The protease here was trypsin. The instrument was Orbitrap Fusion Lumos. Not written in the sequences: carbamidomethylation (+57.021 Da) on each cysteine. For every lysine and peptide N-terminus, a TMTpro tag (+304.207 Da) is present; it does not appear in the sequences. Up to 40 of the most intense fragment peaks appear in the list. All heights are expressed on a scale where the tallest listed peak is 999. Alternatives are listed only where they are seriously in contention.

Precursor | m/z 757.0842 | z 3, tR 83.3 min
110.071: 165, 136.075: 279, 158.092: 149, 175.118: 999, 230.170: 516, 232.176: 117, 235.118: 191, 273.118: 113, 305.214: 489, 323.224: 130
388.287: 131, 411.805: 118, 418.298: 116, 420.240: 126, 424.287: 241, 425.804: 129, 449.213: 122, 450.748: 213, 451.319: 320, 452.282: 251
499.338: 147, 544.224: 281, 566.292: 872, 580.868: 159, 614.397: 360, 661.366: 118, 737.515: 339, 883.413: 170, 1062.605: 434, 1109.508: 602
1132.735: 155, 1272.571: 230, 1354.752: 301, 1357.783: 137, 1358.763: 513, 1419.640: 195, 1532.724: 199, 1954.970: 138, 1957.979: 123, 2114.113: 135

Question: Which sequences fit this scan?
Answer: {"KIFYPETTDIYDR": "99%"}

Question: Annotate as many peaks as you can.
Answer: 136.08 [immonium Y], 158.09 [y1-NH3+], 175.12 [y1+], 273.12 [y2-NH3+], 305.21 [tag ion], 425.80 [b2++], 499.34 [b3++], 544.22 [internal PETTD], 566.29 [y4+], 580.87 [b4++], 737.52 [b1+], 883.41 [y7+], 1109.51 [y9+], 1272.57 [y10+], 1419.64 [y11+], 1532.72 [y12+]